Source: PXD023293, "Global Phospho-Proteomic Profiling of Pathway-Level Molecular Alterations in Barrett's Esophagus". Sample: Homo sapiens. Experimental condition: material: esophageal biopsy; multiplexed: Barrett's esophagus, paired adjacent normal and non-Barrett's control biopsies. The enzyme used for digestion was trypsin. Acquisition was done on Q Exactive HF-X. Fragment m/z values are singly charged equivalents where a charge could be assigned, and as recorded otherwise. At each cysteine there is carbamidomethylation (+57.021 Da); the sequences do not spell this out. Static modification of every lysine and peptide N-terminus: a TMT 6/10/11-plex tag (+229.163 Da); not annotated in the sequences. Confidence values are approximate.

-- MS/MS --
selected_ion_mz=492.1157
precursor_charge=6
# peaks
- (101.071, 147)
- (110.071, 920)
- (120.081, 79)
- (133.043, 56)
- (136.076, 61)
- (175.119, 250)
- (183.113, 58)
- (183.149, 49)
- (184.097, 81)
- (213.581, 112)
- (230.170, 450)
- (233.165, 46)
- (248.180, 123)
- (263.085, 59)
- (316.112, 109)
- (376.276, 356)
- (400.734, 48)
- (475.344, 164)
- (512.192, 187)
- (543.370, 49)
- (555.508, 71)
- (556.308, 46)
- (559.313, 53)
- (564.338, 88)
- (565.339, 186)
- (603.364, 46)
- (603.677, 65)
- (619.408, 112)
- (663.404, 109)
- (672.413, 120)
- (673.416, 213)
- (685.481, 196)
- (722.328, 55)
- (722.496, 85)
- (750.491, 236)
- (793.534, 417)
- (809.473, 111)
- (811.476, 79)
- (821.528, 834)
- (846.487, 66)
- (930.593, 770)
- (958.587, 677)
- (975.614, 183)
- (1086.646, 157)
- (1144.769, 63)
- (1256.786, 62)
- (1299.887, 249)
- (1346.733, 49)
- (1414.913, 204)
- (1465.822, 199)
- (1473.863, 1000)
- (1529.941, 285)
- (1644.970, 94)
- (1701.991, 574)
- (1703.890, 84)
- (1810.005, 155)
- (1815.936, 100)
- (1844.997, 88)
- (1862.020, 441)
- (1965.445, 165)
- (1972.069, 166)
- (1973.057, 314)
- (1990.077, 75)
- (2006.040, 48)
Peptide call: YKAHQCGDDDKTRPLVK
Conf.: very strong
PTMs: only the fixed ones; Elemental formula: C118[13C]16H219N31[15N]4O36S; Calculated mass: 2946.6521 Da; Intensity explained: 63%; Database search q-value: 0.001; From protein: Telomerase RNA component interacting RNase (TRIR, Q9BQ61); Location: 160-176; Neutral mass: 2946.651 Da
Peak labels: immonium Q at 101.071, immonium H at 110.071, immonium C(cam) at 133.043, immonium Y at 136.076, cleaved tag at 230.170, y1 at 376.276, y2 at 475.344, y4 at 685.481, a2 at 722.496, b2 at 750.491, a3 at 793.534, b3 at 821.528, a4 at 930.593, b4 at 958.587, b5 at 1086.646, y7 at 1299.887, y8 at 1414.913, y9 at 1529.941, y10 at 1644.970, y11 at 1701.991, y12-NH3 at 1844.997, y12 at 1862.020, y13-H2O at 1972.069, y13-NH3 at 1973.057, y13 at 1990.077, b11 at 2006.040